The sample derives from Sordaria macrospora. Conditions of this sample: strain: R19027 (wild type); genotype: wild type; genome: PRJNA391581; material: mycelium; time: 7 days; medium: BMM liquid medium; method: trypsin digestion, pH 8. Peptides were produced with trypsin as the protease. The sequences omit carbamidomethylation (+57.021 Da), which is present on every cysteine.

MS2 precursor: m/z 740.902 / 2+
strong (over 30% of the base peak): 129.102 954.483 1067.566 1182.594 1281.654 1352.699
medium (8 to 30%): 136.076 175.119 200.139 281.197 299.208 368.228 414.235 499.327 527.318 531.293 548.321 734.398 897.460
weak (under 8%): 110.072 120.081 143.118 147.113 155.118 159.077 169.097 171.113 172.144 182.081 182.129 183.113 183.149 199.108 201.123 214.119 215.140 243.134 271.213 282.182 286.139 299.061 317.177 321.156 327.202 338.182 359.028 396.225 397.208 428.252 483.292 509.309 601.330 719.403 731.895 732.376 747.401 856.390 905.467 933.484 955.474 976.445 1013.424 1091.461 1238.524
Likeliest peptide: KAVDIGYWPLYR
Probability correct: 99%
Calculated monoisotopic mass: 1479.7874 Da | Matched intensity: 78% | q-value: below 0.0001 | Order taken from the database: P9-L10
Identified fragments: y7 954.483 | y9 1182.594 | y8 1067.566 | y10 1281.654 | y11 1352.699 | y4 548.321 | y5 734.398 | y6 897.460 | b4 414.235 | b3 299.208 | y1 175.119 | b5 527.318 | imm Y 136.076 | b2 200.139 | y4-NH3 531.293 | b3-H2O 281.197 | a5 499.327 | b4-H2O 396.225 | b8 933.484 | b2-NH3 183.113 | int. AVD 286.139 | b7 747.401 | b4-NH3 397.208 | b2-H2O 182.129 | b3-NH3 282.182 | int. AV-CO 143.118 | a3 271.213 | y2 338.182 | y2-NH3 321.156 | precursor-H2O^2 731.895 | int. AV 171.113 | b5-H2O 509.309 | a2 172.144 | a7 719.403